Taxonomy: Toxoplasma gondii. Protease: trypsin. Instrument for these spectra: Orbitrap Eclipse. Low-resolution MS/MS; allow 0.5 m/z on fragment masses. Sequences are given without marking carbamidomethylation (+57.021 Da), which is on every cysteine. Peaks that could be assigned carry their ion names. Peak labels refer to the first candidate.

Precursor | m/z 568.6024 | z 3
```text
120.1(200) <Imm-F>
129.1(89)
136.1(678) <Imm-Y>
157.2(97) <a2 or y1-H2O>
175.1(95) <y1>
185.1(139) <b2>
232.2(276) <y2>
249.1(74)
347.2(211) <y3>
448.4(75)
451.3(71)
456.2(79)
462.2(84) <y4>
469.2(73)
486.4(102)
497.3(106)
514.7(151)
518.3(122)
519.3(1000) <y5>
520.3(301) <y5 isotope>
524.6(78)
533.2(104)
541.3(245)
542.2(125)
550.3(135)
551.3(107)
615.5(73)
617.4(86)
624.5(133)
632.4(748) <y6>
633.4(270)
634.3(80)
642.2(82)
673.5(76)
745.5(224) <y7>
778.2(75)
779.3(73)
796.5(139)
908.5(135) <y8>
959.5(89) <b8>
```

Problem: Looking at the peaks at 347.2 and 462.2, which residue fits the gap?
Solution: The match is aspartate (D): gap 115.0, residue mass 115.0.

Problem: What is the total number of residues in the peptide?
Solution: A total of 15 residues.

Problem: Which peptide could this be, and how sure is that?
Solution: LADDAFYYILGDDGR
Match probability: 99%

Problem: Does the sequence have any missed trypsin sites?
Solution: Zero missed sites.

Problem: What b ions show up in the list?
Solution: b2 and b8.

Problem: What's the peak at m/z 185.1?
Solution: The peak at m/z 185.1 comes from b2, that is, the first 2 residues (LA), charge 1+.

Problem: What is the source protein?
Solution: Uncharacterized protein (TGME49_313480, S8ERD7), residues 860 to 874.